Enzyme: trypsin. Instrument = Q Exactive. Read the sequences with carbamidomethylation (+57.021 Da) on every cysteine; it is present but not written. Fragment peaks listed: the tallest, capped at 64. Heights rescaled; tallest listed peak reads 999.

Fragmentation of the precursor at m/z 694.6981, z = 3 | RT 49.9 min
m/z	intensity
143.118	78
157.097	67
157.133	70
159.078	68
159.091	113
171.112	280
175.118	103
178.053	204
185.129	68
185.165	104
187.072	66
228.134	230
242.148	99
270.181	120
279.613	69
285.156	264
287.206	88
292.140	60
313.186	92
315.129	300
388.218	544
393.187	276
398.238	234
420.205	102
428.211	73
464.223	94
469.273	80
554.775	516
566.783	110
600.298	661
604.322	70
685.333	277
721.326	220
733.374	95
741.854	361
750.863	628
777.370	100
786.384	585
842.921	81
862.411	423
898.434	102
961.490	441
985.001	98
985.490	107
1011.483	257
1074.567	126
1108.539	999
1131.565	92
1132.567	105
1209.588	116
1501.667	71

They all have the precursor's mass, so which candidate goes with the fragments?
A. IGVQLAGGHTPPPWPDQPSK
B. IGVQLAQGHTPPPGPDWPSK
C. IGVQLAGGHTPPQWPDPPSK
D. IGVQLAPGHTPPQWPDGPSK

D, peptide IGVQLAPGHTPPQWPDGPSK. b and y ions matched: 7 for A, 7 for B, 7 for C and 13 for D.

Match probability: 0.99
Fragment ions: 143.118 [a2]; 157.097 [y3-H2O++]; 157.133 [LA-CO internal]; 159.091 [immonium W]; 171.112 [b2]; 185.129 [LA internal]; 228.134 [VQ internal]; 242.148 [QL internal]; 270.181 [b3]; 285.156 [GVQ internal]; 292.140 [y6-NH3++]; 313.186 [y3-H2O]; 388.218 [y4]; 393.187 [PGHT internal]; 398.238 [b4]; 554.775 [y10++]; 600.298 [y6]; 721.326 [PPQWPD internal]; 733.374 [b14-NH3++]; 741.854 [y14-H2O++]; 750.863 [y14++]; 777.370 [y15-H2O++]; 786.384 [y7]; 842.921 [y16++]; 898.434 [y17-NH3++]; 985.001 [y19++]; 1011.483 [y9]; 1108.539 [y10]; 1209.588 [y11]